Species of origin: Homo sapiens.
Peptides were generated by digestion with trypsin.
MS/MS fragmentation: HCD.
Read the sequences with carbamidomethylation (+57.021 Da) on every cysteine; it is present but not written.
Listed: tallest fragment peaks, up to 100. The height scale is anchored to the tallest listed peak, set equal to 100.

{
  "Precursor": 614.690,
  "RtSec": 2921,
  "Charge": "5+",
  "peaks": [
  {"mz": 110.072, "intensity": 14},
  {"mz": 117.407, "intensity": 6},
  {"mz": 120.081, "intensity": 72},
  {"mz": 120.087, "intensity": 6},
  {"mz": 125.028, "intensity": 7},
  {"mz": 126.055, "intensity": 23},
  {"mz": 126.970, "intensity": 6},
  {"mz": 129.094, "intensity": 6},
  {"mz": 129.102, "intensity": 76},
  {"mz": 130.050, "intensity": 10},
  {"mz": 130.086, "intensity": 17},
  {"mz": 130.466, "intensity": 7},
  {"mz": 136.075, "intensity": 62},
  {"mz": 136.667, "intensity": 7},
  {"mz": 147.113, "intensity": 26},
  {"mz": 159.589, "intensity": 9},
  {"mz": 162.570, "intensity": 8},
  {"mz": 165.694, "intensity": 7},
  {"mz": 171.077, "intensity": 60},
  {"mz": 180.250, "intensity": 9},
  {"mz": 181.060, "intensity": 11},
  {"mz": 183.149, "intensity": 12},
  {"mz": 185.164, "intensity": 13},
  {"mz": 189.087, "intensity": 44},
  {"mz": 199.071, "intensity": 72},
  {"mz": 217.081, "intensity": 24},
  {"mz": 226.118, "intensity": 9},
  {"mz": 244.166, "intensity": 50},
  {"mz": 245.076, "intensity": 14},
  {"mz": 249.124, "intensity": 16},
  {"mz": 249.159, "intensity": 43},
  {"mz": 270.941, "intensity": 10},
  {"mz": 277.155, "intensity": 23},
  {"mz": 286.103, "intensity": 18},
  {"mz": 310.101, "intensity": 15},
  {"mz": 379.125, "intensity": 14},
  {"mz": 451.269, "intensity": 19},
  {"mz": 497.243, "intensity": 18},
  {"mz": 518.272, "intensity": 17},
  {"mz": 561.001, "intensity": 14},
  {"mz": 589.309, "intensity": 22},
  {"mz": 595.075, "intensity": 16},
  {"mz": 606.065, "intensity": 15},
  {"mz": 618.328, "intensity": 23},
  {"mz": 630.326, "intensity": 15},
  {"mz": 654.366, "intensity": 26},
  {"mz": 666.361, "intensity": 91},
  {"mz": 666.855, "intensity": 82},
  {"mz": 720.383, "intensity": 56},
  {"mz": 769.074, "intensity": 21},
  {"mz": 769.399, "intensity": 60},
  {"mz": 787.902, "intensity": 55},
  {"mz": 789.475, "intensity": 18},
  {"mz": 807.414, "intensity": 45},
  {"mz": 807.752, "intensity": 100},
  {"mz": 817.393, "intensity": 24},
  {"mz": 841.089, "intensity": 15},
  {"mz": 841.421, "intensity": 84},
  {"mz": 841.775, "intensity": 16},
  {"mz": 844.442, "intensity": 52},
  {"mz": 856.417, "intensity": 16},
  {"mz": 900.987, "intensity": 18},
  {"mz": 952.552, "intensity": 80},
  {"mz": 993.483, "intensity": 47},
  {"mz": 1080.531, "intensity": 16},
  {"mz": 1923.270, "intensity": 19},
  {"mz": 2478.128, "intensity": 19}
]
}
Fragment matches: 110.07: immonium H, 120.08: immonium F, 129.10: y1-H2O, 130.09: y1-NH3, 147.11: y1, 189.09: a2, 199.07: b2-H2O, 217.08: b2, 245.08: internal-ED, 497.24: y8++, 654.37: y5, 666.36: y11++, 720.38: y18+++, 769.40: y6, 787.90: y13++, 807.75: y20+++, 841.42: y21+++, 844.44: y14++, 856.42: y7, 900.99: y15++, 993.48: y8
Proposed sequence: ESEDSTDFN[Deamidated]DKILNEPLKHSDFFNVK 0.90; or ESEDSTDFNDKILNEPLKHSDFFNVK isolated at M+1 0.10
PTMs: deamidation on N9
Bond coverage: 13 of 25
From protein: Small ribosomal subunit protein uS2m (MRPS2, Q9Y399)
Protein's organism: Homo sapiens
Precursor neutral mass: 3068.414 Da
Residues whose order the peaks leave open: E1-S2, E3-S5, D7-F8, N9-K11, N14-E15, P16-K18, F22-V25